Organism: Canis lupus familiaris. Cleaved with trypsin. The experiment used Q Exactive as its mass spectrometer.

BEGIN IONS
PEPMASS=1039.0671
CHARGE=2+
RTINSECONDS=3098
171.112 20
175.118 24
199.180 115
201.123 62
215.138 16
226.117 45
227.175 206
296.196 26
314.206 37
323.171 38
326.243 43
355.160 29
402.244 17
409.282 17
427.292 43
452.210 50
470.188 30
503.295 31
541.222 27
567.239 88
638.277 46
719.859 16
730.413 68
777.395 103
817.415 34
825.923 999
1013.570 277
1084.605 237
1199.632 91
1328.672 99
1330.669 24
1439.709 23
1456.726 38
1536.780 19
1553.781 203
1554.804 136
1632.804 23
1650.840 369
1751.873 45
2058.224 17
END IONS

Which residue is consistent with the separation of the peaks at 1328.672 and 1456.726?
Gap of 128.054 observed, consistent with residue mass 128.059 for glutamine (Q).

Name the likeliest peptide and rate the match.
#1 ILVTPPQEDAPSVNITNIR - 0.99

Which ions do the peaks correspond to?
175.118 y(1) | 199.180 a(2) | 201.123 int. VT | 215.138 int. IT | 226.117 int. PQ | 227.175 b(2) | 296.196 int. LVT-H2O | 314.206 int. LVT | 323.171 int. PPQ | 326.243 b(3) | 355.160 int. PQE | 402.244 y(3) | 409.282 b(4)-H2O | 427.292 b(4) | 452.210 int. PPQE | 470.188 int. PQED | 503.295 y(4) | 541.222 int. PQEDA | 567.239 int. PPQED | 638.277 int. PPQEDA | 719.859 y(13)-H2O++ | 730.413 y(6) | 777.395 y(14)++ | 817.415 y(15)-NH3++ | 825.923 y(15)++ | 1013.570 y(9) | 1084.605 y(10) | 1199.632 y(11) | 1328.672 y(12) | 1330.669 b(13)-NH3 | 1439.709 y(13)-NH3 | 1456.726 y(13) | 1553.781 y(14) | 1650.840 y(15) | 1751.873 y(16)

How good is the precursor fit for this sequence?
Theoretical m/z = 1039.0680, thus error = -0.9 ppm.

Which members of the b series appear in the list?
b2, b3 and b4.

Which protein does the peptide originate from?
transketolase (TKT, A0A8P0P403), residues 360 to 378.